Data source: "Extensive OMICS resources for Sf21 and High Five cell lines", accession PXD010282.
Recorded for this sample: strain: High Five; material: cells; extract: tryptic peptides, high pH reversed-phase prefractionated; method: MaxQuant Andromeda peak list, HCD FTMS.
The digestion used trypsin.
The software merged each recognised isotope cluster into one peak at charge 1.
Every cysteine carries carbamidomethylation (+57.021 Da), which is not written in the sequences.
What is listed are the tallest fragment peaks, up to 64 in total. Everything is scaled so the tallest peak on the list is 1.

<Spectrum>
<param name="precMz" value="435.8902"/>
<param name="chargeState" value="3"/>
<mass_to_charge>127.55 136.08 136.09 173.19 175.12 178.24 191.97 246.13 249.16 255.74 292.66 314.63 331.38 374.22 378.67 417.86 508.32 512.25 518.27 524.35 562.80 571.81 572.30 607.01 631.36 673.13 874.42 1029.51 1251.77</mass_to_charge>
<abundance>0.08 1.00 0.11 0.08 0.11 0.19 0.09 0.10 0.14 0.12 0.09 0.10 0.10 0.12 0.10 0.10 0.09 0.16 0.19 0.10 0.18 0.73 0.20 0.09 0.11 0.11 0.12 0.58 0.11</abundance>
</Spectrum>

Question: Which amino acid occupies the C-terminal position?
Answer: Arginine, R.

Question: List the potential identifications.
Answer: {"YLRPEEGSAQR": "high"}

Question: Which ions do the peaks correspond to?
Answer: 175.12 -> y1; 374.22 -> y3; 518.27 -> y5; 1029.51 -> y9; 562.80 -> y10-H2O++; 249.16 -> a2; 512.25 -> RPEE internal; 136.08 -> imm. Y